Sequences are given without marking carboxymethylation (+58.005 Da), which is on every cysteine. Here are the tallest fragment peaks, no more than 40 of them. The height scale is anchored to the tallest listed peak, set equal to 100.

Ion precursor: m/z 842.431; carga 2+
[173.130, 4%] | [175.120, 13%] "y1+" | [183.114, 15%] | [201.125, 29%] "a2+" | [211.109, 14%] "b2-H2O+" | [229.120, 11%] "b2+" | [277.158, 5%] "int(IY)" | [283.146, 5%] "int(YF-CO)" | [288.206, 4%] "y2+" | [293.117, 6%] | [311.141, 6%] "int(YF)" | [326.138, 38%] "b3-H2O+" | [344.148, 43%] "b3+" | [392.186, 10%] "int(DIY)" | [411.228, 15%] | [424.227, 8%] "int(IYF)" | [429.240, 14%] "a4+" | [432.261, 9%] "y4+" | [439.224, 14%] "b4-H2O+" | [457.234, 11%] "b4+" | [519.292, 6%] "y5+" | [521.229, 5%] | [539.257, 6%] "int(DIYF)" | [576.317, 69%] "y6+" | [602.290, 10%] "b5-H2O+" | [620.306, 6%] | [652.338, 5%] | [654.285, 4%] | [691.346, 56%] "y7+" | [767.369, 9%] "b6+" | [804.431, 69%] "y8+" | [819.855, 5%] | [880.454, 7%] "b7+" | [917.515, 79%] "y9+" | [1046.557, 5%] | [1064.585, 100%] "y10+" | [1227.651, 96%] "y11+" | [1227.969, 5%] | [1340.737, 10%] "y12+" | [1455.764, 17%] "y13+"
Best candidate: EVDIYFLIDGSGSIR
Conf.: 0.99
Modifications: none
Molecular formula: C76H118N18O25
Calculated monoisotopic mass: 1682.8516 Da
Share of listed intensity explained: 91%
Bonds covered: 12 of 14
Neutral mass: 1682.847 Da
Order not fixed by the main ion series: E1-V2, G12-S13

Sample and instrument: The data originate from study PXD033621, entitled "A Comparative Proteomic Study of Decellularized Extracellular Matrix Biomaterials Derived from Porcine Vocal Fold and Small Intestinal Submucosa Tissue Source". The sample is from Sus scrofa. Sample conditions: material: small intestinal submucosa; treatment: decellularized (commercial). Proteolysis was carried out with trypsin. Source instrument: Orbitrap Fusion.